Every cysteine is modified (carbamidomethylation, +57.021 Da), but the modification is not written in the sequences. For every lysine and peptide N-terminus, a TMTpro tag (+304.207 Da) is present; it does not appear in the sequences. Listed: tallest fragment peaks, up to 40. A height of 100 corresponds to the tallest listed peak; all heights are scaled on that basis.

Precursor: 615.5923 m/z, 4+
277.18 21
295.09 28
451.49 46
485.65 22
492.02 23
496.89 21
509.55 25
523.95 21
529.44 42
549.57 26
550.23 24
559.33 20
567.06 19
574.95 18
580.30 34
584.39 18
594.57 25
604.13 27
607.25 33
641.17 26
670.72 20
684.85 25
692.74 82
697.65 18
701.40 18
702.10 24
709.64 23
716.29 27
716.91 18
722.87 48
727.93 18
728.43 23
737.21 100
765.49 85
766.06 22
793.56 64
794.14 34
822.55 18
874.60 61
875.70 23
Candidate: GPGLGSTQGQTIALPAQGLIEF
Chance of being right: 60%
Not ruled out: n/a
Peak identities:
295.09 → y2
701.40 → b12^2
737.21 → b13^2
793.56 → b14^2
277.18 → y2-H2O
692.74 → b12-H2O^2
727.93 → b13-H2O^2
874.60 → y8 or b7

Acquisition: This one is from Mus musculus. The protein sample was treated with trypsin for digestion. MS/MS on Orbitrap Eclipse, fragmentation by CID. Fragments were measured at unit resolution, so match them within 0.5 m/z.